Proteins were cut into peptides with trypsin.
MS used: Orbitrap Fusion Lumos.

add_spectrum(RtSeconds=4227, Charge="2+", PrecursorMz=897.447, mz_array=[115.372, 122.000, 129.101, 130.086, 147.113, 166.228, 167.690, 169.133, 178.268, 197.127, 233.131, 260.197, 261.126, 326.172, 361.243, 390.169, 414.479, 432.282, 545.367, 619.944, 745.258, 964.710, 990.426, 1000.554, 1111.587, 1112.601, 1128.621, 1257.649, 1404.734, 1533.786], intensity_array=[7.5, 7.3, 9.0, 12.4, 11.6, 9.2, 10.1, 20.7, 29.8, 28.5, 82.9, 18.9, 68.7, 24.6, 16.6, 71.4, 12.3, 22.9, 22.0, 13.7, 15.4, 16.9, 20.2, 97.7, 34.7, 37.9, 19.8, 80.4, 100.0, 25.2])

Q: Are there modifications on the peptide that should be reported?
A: Yes, the peptide bears oxidation on M1.

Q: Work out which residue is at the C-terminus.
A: Lysine, symbol K.

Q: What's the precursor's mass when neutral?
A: 1792.879 Da [(m/z − 1.00728) × 2].

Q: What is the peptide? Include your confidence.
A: M(+15.99)LEFEQGFNHLATLK (99%)

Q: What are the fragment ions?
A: {"129.101": "y1-H2O", "130.086": "y1-NH3", "147.113": "y1", "197.127": "b2-CH4SO", "233.131": "a2", "260.197": "y2", "261.126": "b2", "326.172": "b3-CH4SO", "361.243": "y3", "390.169": "b3", "432.282": "y4", "545.367": "y5", "1000.554": "y9", "1111.587": "y10-NH3", "1128.621": "y10", "1257.649": "y11", "1404.734": "y12", "1533.786": "y13"}

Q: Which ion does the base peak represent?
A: What appears at m/z 1404.734 is y12, namely the last 12 residues (FEQGFNHLATLK), charge 1+.

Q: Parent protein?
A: Cell division protein FtsZ (ftsZ, P0A031), residues 1 to 15 (other genes whose proteins hold it: 1).

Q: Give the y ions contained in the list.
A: y1, y2, y3, y4, y5, y9, y10, y11, y12 and y13.